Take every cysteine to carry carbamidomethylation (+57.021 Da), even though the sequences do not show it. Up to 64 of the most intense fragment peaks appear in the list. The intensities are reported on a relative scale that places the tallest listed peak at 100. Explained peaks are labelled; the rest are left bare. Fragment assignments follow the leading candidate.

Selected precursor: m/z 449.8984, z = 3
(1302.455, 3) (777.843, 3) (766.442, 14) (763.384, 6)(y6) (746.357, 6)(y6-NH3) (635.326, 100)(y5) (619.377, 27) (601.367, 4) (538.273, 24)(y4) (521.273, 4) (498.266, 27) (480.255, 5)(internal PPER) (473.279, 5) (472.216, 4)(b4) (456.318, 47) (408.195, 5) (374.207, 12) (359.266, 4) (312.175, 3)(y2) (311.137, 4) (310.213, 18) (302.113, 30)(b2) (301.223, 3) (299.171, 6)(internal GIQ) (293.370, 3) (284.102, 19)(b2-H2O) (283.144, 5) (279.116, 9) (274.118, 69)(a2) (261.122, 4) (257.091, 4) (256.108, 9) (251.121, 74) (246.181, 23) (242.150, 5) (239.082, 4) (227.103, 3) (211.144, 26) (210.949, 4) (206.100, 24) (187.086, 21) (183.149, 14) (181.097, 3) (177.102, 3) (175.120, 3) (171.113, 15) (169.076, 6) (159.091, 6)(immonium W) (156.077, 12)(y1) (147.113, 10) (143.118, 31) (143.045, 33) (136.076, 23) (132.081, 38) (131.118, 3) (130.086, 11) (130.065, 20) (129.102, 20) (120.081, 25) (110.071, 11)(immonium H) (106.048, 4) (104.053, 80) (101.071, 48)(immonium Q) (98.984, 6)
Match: DWLGIQPPERH
Conf.: almost certain
Precursor mass error: +0.2 ppm; Explained intensity: 32%; Precursor neutral mass: 1346.673 Da

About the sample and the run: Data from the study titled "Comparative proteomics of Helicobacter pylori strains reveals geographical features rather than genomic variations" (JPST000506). Sample conditions: organism: Helicobacter pylori. The enzyme used for digestion was trypsin.